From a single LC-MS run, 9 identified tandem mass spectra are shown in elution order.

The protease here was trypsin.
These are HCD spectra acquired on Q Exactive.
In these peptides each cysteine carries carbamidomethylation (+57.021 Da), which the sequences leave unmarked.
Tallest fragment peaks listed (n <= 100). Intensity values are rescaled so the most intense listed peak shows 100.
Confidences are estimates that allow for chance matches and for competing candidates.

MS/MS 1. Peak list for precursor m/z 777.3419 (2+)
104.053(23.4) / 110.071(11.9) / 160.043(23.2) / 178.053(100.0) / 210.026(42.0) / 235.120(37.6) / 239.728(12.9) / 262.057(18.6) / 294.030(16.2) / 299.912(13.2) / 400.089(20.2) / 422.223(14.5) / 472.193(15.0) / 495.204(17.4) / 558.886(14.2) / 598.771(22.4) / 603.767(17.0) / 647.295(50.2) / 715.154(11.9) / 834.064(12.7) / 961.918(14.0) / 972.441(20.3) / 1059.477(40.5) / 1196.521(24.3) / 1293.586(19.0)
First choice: (ac)-SMPHSSSSTTSSSTK (confidence 90%)
Modified residues: acetylation on the N-terminus | Share of listed intensity explained: 40% | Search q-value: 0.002
Labelled peaks:
- imm(M), 104.05
- imm(H), 110.07
- y4, 422.22
- b4, 495.20
- y12 2+, 598.77
- y13 2+, 647.30
- y10, 972.44
- y11, 1059.48
- y12, 1196.52
- y13, 1293.59

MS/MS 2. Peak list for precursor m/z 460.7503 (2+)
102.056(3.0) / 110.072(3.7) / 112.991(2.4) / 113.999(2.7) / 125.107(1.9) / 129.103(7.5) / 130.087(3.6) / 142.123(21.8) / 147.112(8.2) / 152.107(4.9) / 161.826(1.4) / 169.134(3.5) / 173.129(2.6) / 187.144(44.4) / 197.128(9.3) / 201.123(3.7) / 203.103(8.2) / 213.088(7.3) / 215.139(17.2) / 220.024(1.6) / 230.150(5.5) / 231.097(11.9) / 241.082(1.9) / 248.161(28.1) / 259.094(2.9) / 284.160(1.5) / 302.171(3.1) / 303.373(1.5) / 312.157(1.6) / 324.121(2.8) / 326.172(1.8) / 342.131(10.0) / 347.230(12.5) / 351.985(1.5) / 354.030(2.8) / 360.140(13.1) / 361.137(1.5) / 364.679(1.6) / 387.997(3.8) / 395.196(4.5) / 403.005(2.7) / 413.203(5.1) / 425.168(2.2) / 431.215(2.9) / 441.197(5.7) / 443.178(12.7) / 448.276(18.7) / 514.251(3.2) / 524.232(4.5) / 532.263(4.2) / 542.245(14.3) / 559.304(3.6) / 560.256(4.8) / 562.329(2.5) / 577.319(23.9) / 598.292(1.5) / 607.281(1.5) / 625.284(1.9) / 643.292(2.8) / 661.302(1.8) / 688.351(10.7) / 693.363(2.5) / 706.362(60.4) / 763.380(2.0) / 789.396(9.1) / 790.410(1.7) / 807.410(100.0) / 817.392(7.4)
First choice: ITEETVTK (confidence 99%)
Modified residues: none | Share of listed intensity explained: 74% | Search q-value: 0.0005
Labelled peaks:
- imm(E), 102.06
- y1-H2O, 129.10
- y1-NH3, 130.09
- y1, 147.11
- internal-TV-CO, 173.13
- a2, 187.14
- b2-H2O, 197.13
- internal-TV, 201.12
- internal-TE-CO, 203.10
- internal-TE-H2O, 213.09
- b2, 215.14
- y2-H2O, 230.15
- internal-TE, 231.10
- internal-EE-H2O, 241.08
- y2, 248.16
- internal-EE, 259.09
- internal-TVT-H2O, 284.16
- internal-TVT, 302.17
- b3-H2O, 326.17
- internal-TEE-H2O, 342.13
- y3, 347.23
- internal-TEE, 360.14
- internal-ETVT, 431.22
- y4, 448.28
- y5-H2O, 559.30
- y5, 577.32
- y6-H2O, 688.35
- y6, 706.36
- y7-H2O, 789.40
- y7, 807.41

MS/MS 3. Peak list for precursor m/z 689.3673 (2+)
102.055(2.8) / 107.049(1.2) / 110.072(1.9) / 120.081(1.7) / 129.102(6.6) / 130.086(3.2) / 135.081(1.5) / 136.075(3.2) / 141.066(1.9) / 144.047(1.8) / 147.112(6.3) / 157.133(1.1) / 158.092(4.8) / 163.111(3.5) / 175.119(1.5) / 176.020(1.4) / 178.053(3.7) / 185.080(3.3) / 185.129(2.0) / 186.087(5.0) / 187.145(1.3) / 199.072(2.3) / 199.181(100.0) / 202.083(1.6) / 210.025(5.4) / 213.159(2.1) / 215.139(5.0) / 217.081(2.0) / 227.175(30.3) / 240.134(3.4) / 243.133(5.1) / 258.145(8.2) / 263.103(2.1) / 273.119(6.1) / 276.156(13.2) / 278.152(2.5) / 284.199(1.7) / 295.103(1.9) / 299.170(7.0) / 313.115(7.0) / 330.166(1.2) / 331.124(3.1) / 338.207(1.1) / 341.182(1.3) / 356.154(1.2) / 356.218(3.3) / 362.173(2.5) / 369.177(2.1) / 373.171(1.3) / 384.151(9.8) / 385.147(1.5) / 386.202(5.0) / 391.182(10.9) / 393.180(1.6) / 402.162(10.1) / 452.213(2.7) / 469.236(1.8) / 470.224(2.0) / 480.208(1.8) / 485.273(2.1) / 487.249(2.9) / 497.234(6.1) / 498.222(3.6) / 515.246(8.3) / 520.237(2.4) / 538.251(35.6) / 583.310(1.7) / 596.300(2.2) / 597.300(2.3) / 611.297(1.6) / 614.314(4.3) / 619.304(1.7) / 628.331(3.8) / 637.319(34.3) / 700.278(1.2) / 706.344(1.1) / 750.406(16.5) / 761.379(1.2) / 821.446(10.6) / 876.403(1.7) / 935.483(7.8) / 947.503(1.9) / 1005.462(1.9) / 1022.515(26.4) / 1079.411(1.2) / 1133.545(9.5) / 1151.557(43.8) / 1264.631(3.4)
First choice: LIESNAIVFDEK (confidence 99%)
Modified residues: none | Share of listed intensity explained: 81% | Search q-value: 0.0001
Labelled peaks:
- imm(E), 102.06
- imm(F), 120.08
- y1-H2O, 129.10
- y1-NH3, 130.09
- y1, 147.11
- internal-AI-CO, 157.13
- internal-NA-CO, 158.09
- internal-AI, 185.13
- internal-NA, 186.09
- internal-ES-H2O, 199.07
- a2, 199.18
- internal-SN, 202.08
- internal-IV, 213.16
- internal-IE-CO, 215.14
- internal-ES, 217.08
- b2, 227.18
- internal-IE, 243.13
- y2-H2O, 258.15
- internal-FD, 263.10
- internal-SNA, 273.12
- y2, 276.16
- internal-AIV, 284.20
- internal-NAI, 299.17
- internal-ESN-H2O, 313.12
- internal-IES, 330.17
- internal-ESN, 331.12
- b3-H2O, 338.21
- b3, 356.22
- internal-VFD, 362.17
- y3-H2O, 373.17
- internal-SNAI, 386.20
- y3, 391.18
- internal-ESNA, 402.16
- y4-H2O, 520.24
- y4, 538.25
- b6-NH3, 611.30
- y5-H2O, 619.30
- b6, 628.33
- y5, 637.32
- y6, 750.41
- y7, 821.45
- y8, 935.48
- y9, 1022.52
- y10-H2O, 1133.55
- y10, 1151.56
- y11, 1264.63

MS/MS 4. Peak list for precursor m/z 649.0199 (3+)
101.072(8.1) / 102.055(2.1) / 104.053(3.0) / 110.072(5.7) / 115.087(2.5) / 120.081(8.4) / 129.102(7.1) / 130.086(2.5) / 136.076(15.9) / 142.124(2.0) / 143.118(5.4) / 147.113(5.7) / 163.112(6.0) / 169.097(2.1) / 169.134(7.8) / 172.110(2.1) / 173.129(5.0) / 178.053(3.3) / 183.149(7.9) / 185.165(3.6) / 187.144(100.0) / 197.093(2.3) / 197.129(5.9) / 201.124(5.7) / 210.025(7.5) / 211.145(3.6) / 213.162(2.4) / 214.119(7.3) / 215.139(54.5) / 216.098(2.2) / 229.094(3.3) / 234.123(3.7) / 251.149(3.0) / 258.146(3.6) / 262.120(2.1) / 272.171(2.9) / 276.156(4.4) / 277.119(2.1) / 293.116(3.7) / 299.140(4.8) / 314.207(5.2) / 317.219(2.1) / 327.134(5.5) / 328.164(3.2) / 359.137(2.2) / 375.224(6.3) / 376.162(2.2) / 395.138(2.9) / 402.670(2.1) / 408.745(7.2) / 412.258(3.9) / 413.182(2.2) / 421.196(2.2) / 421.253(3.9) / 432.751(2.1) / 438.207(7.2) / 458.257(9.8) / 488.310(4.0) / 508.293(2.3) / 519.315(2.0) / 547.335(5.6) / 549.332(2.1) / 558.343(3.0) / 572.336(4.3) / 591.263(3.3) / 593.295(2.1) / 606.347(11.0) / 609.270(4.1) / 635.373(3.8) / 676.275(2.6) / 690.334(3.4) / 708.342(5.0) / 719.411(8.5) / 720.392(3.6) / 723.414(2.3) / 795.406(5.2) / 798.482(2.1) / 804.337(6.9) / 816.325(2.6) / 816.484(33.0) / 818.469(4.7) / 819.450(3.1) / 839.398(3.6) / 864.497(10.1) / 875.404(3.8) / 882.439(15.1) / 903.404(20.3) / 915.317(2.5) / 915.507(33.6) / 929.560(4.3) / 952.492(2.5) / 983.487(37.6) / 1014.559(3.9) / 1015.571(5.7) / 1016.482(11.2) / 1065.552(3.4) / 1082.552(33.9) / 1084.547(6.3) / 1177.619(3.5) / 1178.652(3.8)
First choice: LM(ox)YHDQVIIPLSTTGLK (confidence 99%)
Modified residues: oxidation on M2 | Share of listed intensity explained: 23% | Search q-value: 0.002
Labelled peaks:
- imm(Q), 101.07
- imm(M), 104.05
- imm(H), 110.07
- y1-H2O, 129.10
- y1-NH3, 130.09
- imm(Y), 136.08
- y1, 147.11
- b2-CH4SO, 197.13
- y4-NH3 2+, 201.12
- y3, 317.22
- b6 2+, 402.67
- y8 2+, 408.75
- y5, 519.32
- y6, 606.35
- b5, 676.28
- b6, 804.34
- y8, 816.48
- a7, 875.40
- b7, 903.40
- y9, 929.56
- b8-CH4SO, 952.49
- b8, 1016.48
Further peaks fit a co-eluting peptide: TLVTSCFLVEK, charge 2, m/z 648.85; its peaks: b2 215.14, y2 276.16, b3 314.21, y3 375.22, y4 488.31, y5 635.37, y6 795.41, y7 882.44, y8 983.49, y9 1082.55

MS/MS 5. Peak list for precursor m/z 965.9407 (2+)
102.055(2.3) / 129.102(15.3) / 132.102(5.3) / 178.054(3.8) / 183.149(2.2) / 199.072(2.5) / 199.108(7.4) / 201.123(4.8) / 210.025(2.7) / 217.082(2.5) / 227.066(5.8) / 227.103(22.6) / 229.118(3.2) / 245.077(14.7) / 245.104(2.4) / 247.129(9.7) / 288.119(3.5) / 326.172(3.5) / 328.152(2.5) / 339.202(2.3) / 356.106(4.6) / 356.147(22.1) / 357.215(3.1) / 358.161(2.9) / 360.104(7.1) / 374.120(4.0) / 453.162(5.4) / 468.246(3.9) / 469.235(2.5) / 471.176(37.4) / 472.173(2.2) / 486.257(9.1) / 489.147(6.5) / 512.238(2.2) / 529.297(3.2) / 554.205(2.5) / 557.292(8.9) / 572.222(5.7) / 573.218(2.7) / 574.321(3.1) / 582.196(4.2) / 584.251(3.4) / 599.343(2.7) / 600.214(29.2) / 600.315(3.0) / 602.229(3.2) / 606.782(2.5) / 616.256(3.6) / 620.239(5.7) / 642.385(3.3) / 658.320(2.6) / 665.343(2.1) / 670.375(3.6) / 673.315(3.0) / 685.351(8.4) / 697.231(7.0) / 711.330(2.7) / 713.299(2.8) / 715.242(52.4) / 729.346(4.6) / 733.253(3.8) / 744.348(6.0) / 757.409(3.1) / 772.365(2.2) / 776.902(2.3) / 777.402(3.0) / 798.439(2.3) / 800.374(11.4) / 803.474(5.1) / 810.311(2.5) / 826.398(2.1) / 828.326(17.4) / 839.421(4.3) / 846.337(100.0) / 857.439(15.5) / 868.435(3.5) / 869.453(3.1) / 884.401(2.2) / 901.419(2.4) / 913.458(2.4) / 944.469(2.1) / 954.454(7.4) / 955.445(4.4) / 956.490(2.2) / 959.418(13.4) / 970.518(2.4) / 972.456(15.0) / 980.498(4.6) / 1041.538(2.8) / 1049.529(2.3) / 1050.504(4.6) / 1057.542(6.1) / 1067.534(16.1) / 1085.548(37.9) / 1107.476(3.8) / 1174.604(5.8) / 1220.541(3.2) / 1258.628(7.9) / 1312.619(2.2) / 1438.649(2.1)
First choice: DLKEAQDTALPEEDEDL (confidence 99%)
Modified residues: none | Share of listed intensity explained: 66% | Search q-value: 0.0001
Labelled peaks:
- imm(E), 102.06
- y1, 132.10
- internal-DT-H2O, 199.07
- internal-PE-CO, 199.11
- a2, 201.12
- internal-DT, 217.08
- internal-ED-H2O, 227.07
- internal-PE, 227.10
- b2, 229.12
- internal-ED, 245.08
- y2, 247.13
- internal-DTA, 288.12
- b3-H2O, 339.20
- internal-EED-H2O, 356.11
- internal-PEE, 356.15
- b3, 357.22
- y3-H2O, 358.16
- internal-DED, 360.10
- internal-EED, 374.12
- b4-H2O, 468.25
- b4, 486.26
- internal-EDED, 489.15
- a5, 529.30
- b5, 557.29
- internal-PEEDE, 600.21
- y5-H2O, 602.23
- y5, 620.24
- b6, 685.35
- internal-PEEDED, 715.24
- b7, 800.37
- y7-H2O, 828.33
- y7, 846.34
- b8-NH3, 884.40
- b8, 901.42
- a9, 944.47
- b9-H2O, 954.45
- b9-NH3, 955.45
- y8, 959.42
- b9, 972.46
- b10-H2O, 1067.53
- b10, 1085.55

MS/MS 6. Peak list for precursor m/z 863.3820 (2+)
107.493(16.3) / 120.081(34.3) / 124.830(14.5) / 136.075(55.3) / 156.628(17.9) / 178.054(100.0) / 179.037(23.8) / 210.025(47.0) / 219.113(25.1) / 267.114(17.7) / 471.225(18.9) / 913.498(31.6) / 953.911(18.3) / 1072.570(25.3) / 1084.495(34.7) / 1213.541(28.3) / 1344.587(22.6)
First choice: FAYMEGYNDGGNLFK (confidence 90%)
Modified residues: none | Share of listed intensity explained: 38% | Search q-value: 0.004
Labelled peaks:
- imm(F), 120.08
- imm(Y), 136.08
- b2, 219.11
- y10, 1084.50
- y11, 1213.54
- y12, 1344.59

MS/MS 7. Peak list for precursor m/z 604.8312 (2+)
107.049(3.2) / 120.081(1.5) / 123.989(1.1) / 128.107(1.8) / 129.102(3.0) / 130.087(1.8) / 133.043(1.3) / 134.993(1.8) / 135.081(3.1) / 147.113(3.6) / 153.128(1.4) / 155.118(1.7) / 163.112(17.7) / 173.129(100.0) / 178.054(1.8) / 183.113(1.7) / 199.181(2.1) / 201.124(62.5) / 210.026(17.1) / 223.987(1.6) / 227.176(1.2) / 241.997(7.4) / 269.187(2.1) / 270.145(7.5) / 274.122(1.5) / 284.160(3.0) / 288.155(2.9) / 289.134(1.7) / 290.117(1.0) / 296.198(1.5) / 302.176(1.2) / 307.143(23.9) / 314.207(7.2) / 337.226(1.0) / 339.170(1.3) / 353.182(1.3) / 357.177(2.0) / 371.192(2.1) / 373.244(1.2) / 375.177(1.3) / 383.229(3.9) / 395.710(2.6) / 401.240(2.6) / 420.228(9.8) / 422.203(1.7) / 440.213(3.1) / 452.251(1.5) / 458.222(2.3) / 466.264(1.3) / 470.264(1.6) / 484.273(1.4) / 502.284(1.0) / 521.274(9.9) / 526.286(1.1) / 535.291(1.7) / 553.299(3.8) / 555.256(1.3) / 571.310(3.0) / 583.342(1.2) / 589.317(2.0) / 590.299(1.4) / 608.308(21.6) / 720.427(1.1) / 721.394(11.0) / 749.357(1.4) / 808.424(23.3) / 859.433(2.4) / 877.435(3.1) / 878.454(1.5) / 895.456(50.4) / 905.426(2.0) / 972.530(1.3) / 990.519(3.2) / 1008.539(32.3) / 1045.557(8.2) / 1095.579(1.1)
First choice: SLLSSLSTLCK (confidence 99%)
Modified residues: only the fixed ones | Share of listed intensity explained: 76% | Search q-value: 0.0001
Labelled peaks:
- y1-H2O, 129.10
- y1-NH3, 130.09
- imm(C(cam)), 133.04
- y1, 147.11
- a2, 173.13
- b2-H2O, 183.11
- internal-LL-CO, 199.18
- b2, 201.12
- internal-LL, 227.18
- internal-LSS-H2O, 270.15
- internal-LC, 274.12
- internal-LSS, 288.16
- y2-H2O, 289.13
- y2-NH3, 290.12
- b3-H2O, 296.20
- y2, 307.14
- b3, 314.21
- a4, 373.24
- b4-H2O, 383.23
- y7-H2O 2+, 395.71
- b4, 401.24
- y3, 420.23
- b5-H2O, 470.26
- y4, 521.27
- b6-H2O, 583.34
- y5-H2O, 590.30
- y5, 608.31
- y6, 721.39
- y7, 808.42
- y8, 895.46
- y9, 1008.54

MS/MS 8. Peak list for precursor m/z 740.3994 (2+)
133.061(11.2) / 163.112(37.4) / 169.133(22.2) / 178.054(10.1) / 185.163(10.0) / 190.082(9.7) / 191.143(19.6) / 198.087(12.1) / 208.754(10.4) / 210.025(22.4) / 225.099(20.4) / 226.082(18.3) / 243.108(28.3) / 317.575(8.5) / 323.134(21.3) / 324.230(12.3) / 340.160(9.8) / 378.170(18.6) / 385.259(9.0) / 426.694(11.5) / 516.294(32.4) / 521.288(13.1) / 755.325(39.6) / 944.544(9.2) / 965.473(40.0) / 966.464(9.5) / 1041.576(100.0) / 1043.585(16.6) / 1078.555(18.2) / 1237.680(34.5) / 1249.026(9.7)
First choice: QNPVPSLLDMPIR (confidence 90%)
Modified residues: none | Share of listed intensity explained: 44% | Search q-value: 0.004
Labelled peaks:
- b2-H2O, 225.10
- b2-NH3, 226.08
- b2, 243.11
- b3-NH3, 323.13
- b3, 340.16
- y3, 385.26
- y4, 516.29
- y9 2+, 521.29
- y9, 1041.58
- y11, 1237.68

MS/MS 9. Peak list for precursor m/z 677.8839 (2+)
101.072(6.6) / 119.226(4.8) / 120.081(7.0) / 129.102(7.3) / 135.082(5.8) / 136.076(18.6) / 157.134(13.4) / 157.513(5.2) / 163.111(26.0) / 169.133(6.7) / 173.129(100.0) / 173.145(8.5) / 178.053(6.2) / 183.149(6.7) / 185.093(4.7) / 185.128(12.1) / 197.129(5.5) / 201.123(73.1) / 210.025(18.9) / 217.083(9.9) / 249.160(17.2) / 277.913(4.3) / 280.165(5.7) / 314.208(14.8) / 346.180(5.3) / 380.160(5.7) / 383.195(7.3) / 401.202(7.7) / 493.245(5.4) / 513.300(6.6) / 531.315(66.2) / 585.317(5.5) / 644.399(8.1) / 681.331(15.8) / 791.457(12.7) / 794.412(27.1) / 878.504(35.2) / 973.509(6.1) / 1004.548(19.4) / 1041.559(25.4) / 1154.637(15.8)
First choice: TVLYSFLPSISK (confidence 99%)
Modified residues: none | Share of listed intensity explained: 60% | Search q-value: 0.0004
Labelled peaks:
- imm(F), 120.08
- y1-H2O, 129.10
- imm(Y), 136.08
- a2, 173.13
- internal-PS, 185.09
- b2, 201.12
- b3, 314.21
- y5-H2O, 513.30
- y5, 531.32
- y6, 644.40
- y7, 791.46
- y8, 878.50
- y9, 1041.56
- y10, 1154.64